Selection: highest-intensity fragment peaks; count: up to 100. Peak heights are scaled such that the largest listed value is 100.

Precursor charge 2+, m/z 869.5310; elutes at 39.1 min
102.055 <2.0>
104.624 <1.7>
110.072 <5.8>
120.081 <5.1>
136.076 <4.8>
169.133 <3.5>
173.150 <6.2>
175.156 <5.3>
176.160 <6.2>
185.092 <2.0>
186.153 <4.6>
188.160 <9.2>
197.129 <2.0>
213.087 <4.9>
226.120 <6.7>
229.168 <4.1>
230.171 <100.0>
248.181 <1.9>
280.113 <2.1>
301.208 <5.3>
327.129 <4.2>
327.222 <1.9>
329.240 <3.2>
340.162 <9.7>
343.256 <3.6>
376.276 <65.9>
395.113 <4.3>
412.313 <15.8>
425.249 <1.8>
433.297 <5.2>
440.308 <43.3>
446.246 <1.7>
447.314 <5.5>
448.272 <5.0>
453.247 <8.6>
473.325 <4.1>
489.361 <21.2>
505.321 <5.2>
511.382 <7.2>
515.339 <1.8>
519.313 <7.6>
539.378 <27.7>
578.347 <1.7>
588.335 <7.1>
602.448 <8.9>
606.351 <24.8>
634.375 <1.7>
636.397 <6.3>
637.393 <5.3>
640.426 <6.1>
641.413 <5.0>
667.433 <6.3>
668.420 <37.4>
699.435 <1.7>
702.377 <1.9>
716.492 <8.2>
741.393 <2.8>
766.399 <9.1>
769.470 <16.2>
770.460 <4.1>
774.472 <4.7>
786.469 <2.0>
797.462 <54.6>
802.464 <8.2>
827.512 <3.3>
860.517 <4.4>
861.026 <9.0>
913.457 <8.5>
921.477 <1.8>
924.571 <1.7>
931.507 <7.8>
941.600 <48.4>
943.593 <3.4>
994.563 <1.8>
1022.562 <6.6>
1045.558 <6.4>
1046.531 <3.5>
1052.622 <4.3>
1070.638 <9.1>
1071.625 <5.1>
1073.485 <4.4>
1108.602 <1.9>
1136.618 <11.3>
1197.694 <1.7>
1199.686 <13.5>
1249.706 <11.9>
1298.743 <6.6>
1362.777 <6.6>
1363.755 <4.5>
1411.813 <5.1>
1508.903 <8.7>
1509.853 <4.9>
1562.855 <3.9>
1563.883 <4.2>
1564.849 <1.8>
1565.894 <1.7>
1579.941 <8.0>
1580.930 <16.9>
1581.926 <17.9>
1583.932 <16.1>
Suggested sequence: [TMT6plex]-PLVEEPQNLIK[TMT6plex]
Probability correct: 99%
Mods: a TMT 6/10/11-plex tag on the N-terminus and a TMT 6/10/11-plex tag on K11 | Calculated monoisotopic mass: 1737.0442 Da | Precursor error: +1.9 ppm | Share of listed intensity explained: 62% | Protein: Albumin (ALB, P02768) | Taxon: Homo sapiens
Marked peaks: 102.055 is E immonium; 226.120 is PQ internal; 230.171 is tag ion; 327.222 is b1; 340.162 is PQN internal; 376.276 is y1; 412.313 is a2; 440.308 is b2; 453.247 is PQNL internal; 489.361 is y2; 511.382 is a3; 539.378 is b3; 602.448 is y3; 640.426 is a4; 668.420 is b4; 716.492 is y4; 769.470 is a5; 797.462 is b5; 827.512 is y5-NH3; 860.517 is prec-H2O^2; 861.026 is prec-NH3^2; 924.571 is y6-NH3; 941.600 is y6; 1022.562 is b7; 1052.622 is y7-H2O; 1070.638 is y7; 1136.618 is b8; 1199.686 is y8; 1249.706 is b9; 1298.743 is y9; 1362.777 is b10

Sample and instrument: The sample was taken from Homo sapiens. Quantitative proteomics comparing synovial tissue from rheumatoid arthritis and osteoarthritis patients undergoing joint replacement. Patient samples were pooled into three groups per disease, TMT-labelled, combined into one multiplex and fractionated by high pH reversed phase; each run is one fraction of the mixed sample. Synovial tissue lysed in SDT buffer (SDS, Tris, DTT), trypsin digestion, TMT labelling, high pH reversed-phase fractionation into fractions, LC-MS/MS on Q Exactive. Sample conditions: run type: fraction series; material: synovial tissue; mixed groups: rheumatoid arthritis pools and osteoarthritis pools; extract: high pH reversed-phase peptide fraction. Protease for the digest: trypsin. Instrument: Q Exactive, HCD.